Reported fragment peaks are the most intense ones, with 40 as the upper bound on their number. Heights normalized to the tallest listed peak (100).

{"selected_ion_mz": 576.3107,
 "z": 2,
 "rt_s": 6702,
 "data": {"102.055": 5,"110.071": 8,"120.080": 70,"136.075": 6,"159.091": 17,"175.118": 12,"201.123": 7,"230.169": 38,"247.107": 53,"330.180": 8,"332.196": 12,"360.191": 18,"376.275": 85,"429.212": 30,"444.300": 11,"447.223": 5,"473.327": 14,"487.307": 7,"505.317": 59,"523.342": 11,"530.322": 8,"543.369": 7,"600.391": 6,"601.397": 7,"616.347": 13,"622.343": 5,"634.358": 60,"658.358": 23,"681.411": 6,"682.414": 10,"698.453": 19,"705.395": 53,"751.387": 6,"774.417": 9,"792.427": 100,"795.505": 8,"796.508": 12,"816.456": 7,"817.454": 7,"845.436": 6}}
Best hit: (+42.01)-GFLSAEEK(+229.16)
Probability: 0.99
Mods: acetylation on the N-terminus and a TMT 6/10/11-plex tag on K8 | Molecular formula: C49[13C]4H83N10[15N]O17 | Monoisotopic mass: 1150.6073 Da | Share of listed intensity explained: 74% | Bond coverage: 6 of 7 | Source protein: Globin A1 (GLNA1, M3WVZ4) | Residues: 2-9 | Neutral mass: 1150.607 Da
Annotated peaks: E immonium at 102.055; F immonium at 120.080; internal LS at 201.123; intact tag at 230.169; b2 at 247.107; a3 at 332.196; b3 at 360.191; y1 at 376.275; b4-H2O at 429.212; b4 at 447.223; y2-H2O at 487.307; y2 at 505.317; y3-H2O at 616.347; y3 at 634.358; y4 at 705.395; y5-H2O at 774.417; y5 at 792.427

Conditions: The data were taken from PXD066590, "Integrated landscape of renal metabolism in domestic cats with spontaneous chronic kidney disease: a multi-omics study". The sample comes from Felis catus. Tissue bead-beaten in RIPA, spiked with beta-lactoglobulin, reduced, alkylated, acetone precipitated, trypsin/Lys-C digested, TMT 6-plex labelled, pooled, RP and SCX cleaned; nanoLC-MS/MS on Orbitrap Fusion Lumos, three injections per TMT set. The sample: material: kidney cortex. Protein cleavage by trypsin. What were the spectra measured on? Orbitrap Fusion Lumos.